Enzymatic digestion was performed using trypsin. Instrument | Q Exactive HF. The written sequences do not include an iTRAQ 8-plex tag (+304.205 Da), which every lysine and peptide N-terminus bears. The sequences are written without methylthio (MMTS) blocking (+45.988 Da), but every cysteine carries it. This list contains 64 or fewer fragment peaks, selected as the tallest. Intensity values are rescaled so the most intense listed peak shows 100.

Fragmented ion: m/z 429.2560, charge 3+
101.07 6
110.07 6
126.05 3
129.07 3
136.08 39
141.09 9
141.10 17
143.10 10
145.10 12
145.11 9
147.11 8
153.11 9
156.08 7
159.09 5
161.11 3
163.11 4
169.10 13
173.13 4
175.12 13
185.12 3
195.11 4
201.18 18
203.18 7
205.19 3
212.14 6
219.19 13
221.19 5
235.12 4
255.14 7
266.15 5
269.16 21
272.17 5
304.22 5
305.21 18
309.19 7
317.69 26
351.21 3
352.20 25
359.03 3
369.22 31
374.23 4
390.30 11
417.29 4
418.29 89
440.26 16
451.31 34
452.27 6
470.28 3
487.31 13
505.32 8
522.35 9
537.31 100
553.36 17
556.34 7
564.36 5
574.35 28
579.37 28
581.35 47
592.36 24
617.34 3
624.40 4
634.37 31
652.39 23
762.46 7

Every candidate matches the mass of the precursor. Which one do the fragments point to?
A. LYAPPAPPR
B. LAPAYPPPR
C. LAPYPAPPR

Which one? A, LYAPPAPPR. Matches among the b and y ions: 12 for A, 5 for B and 8 for C.

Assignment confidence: firm, 99%
Assigned peaks: 175.12 (y1+), 272.17 (y2+), 369.22 (y3+), 185.12 (y3++), 440.26 (y4+), 537.31 (y5+), 269.16 (y5++), 634.37 (y6+), 317.69 (y6++), 418.29 (b1+), 581.35 (b2+), 652.39 (b3+), 255.14 (y2-NH3+), 351.21 (y3-H2O+), 352.20 (y3-NH3+), 617.34 (y6-NH3+), 390.30 (a1+), 553.36 (a2+), 624.40 (a3+), 141.10 (AP-CO internal), 169.10 (AP internal), 195.11 (PP internal), 266.15 (APP internal), 136.08 (imm. Y), 305.21 (intact tag)